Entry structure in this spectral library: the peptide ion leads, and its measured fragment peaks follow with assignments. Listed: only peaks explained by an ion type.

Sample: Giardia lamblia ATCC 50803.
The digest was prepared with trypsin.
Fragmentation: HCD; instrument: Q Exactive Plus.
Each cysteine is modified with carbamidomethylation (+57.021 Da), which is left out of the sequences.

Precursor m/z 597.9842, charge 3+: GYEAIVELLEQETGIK
130.0864/13 (y1-NH3)
136.0760/47 (Imm-Y)
147.1131/13 (y1)
193.0983/100 (a2)
221.0922/43 (b2)
418.2664/15 (y4)
421.1704/14 (b4)
547.3073/16 (y5)
675.3652/51 (y6)
804.4113/73 (y7)
917.4979/36 (y8)
Estimated confidence: 99%

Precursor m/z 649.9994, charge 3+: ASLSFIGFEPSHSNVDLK
147.1127/37 (y1)
159.0762/25 (b2)
254.1497/42 (b3-H2O)
260.1967/76 (y2)
318.1820/11 (internal-FIG)
330.1805/20 (internal-LSF-H2O)
334.1404/11 (internal-GFE)
341.1816/20 (b4-H2O)
348.1915/12 (internal-LSF)
359.1933/14 (b4)
456.2808/20 (y4-H2O)
488.2473/12 (b5-H2O)
498.7588/43 (y9++)
554.2745/21 (y10-H2O++)
665.3250/67 (y12++)
675.3674/18 (y6)
721.8669/43 (y13++)
795.4026/14 (y14++)
838.9191/15 (y15++)
839.4205/22 (y15++ isotope)
996.5106/100 (y9)
1125.5447/16 (y10)
1329.6437/35 (y12)
Estimated confidence: 99%